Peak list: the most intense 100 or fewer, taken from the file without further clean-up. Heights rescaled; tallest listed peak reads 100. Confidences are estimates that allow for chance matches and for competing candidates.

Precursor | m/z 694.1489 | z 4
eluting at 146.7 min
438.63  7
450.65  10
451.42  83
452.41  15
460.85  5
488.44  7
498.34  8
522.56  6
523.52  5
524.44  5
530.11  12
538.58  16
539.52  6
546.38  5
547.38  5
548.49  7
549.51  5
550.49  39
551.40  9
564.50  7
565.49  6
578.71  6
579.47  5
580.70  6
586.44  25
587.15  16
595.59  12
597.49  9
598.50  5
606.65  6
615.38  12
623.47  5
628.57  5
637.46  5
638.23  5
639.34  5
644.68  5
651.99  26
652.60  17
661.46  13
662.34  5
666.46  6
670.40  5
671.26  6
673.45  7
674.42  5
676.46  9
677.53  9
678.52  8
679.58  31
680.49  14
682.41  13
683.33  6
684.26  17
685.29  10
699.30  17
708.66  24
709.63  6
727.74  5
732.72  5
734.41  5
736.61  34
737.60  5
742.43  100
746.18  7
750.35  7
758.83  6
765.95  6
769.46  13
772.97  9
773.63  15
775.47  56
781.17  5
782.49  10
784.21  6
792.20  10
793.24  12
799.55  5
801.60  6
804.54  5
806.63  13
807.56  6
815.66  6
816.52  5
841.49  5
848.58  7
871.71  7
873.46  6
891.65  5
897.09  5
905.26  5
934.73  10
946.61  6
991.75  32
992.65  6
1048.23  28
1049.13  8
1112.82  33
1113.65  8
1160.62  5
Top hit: (tmtpro)-QIMQAVTLILEGEHNIEVK(tmtpro)
Probability: 0.99
Precursor mass error: -1.4 ppm | Backbone bonds with an ion: 12 of 18 | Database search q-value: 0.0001 | Neutral mass: 2772.566 Da | Stretches of unproven order: Q1-I2, Q4-L8, E13-H14
Ions assigned: y1+ at 451.42; y2+ at 550.49; y3+ at 679.58; y7++ at 587.15; y8++ at 615.38; y10++ at 736.61; y11++ at 793.24; b2+ at 546.38; b3+ at 677.53; b9++ at 651.99; b10++ at 708.66; b11++ at 772.97; b14++ at 934.73; b15++ at 991.75; b16++ at 1048.23; b17++ at 1112.82; y3-H2O+ at 661.46; y1+ 13C at 452.41; y2+ 13C at 551.40; y3-H2O+ 13C at 662.34; y3+ 13C at 680.49

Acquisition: Sample species: Homo sapiens. Trypsin digestion with RapiGest, TMTpro 16plex labelling, C18 SPE, Accucore150 column 180 min gradient, Orbitrap Fusion Lumos, MS3 TMT with real-time search. Recorded for this sample: strain: HEK293T; material: cultured cells; extract: AHA-labelled newly synthesized proteins, streptavidin enrichment. Enzyme: trypsin. Instrument: Orbitrap Fusion Lumos; fragmentation: CID. MS2 resolution: low (0.5 m/z tolerance).